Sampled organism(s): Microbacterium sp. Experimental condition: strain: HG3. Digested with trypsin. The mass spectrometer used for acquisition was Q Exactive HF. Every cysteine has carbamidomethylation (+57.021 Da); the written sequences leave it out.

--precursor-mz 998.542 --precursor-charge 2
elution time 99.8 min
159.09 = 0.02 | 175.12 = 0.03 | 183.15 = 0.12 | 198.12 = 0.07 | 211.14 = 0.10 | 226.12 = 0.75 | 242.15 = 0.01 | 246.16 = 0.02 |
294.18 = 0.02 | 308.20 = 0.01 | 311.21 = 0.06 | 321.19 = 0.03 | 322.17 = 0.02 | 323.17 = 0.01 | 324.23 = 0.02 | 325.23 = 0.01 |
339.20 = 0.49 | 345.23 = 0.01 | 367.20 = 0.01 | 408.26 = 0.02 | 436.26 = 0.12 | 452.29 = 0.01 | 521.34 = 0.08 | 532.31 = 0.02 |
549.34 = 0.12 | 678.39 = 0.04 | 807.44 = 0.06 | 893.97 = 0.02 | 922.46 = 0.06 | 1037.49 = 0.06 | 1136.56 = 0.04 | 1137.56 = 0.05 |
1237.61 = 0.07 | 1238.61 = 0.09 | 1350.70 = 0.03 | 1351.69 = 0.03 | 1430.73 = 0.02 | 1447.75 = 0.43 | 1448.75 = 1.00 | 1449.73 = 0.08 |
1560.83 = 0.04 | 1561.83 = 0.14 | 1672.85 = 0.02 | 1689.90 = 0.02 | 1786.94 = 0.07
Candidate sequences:
1. PLPQLPITVDDEGYLVAR, probability 99%
Modified residues: none; Molecular formula: C91H146N22O28; Calculated mass: 1995.0677 Da; Explained intensity: 47%; Precursor neutral mass: 1995.069 Da
Identified fragments: 339.20 is internal LPQ; 1447.75 is y13; 436.26 is b4; 183.15 is a2; 549.34 is b5; 211.14 is b2; 1238.61 is y11 M+1; 521.34 is a5; 1237.61 is y11; 807.44 is y7; 1037.49 is y9; 922.46 is y8; 1137.56 is y10 M+1; 1560.83 is y14; 1136.56 is y10; 678.39 is y6; 175.12 is y1; 1350.70 is y12; 246.16 is y2; 408.26 is a4; 532.31 is b5-NH3; 324.23 is internal LPI; 345.23 is y3; 308.20 is b3; 452.29 is internal LPQL